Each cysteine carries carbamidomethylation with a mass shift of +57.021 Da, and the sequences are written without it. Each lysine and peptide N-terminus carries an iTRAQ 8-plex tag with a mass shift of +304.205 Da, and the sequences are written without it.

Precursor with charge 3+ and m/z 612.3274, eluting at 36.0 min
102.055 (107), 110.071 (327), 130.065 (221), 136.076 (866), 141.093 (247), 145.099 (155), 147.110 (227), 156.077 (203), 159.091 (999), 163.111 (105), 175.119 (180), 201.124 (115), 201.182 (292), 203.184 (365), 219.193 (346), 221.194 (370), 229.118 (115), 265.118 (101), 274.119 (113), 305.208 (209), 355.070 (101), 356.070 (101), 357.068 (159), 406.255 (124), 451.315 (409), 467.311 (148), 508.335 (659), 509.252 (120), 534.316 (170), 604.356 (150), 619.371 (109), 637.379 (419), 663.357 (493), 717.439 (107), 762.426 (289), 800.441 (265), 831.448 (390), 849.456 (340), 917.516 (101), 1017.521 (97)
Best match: TQEVSWYEGK - almost certain
Modifications: only the fixed ones | Elemental formula: C69[13C]14H127N19[15N]2O25 | Calculated mass: 1833.9722 Da | Precursor error: -6.5 ppm | Bond coverage: 9 of 9 | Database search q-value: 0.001
Peak labels: immonium E = 102.055; immonium Y = 136.076; immonium W = 159.091; internal EV-CO = 201.124; internal EV = 229.118; internal SW = 274.119; whole tag = 305.208; b1 = 406.255; y1 = 451.315; y2 = 508.335; b2 = 534.316; y3-H2O = 619.371; y3 = 637.379; b3 = 663.357; b4 = 762.426; y4 = 800.441; b5-H2O = 831.448; b5 = 849.456; b6-H2O = 1017.521

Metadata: The sample under study is from Penaeus vannamei. Sample details: material: hepatopancreas; treatment: white spot syndrome virus infection; time: 12 h post infection. Proteolysis was carried out with trypsin. Tandem mass spectra were obtained on Q Exactive HF.